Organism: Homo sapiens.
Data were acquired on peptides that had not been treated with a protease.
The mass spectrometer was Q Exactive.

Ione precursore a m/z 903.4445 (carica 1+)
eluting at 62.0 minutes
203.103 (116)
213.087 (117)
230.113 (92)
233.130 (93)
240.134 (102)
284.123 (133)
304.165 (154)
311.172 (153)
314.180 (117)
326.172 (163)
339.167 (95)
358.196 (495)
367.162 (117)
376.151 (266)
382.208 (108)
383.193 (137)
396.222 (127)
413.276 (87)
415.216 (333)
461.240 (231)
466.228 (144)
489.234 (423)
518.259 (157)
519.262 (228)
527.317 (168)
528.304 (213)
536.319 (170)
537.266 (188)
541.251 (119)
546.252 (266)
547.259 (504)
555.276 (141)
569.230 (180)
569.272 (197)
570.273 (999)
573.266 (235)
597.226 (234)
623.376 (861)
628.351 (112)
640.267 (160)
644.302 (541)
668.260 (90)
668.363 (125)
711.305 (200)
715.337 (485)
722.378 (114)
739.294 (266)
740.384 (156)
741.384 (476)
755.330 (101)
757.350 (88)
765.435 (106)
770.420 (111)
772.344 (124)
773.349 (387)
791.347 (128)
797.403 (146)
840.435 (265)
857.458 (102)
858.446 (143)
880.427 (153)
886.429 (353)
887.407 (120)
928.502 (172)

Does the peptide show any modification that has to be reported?
Negative.

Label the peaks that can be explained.
358.196	y3+ +PEL
415.216	y4+ +G
528.304	y5+ +L
740.384	y7+ +PD
376.151	b3+ +YPD
489.234	b4+ +L
546.252	b5+ +G
772.344	b7+ +PE
722.378	y7-H2O+
233.130	a2+
461.240	a4+
518.259	a5+
886.429	parent-NH3+
284.123	internal-GPE
326.172	internal-PDL
383.193	internal-PDLG

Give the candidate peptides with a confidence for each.
1) YPDLGPEL (99%)

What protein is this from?
Zinc finger protein 710 (ZNF710, Q8N1W2), residues 44 to 51.

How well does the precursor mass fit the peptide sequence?
Since the calculated m/z is 903.4458, the error works out to -1.5 ppm.

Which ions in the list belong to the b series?
b3, b4, b5 and b7.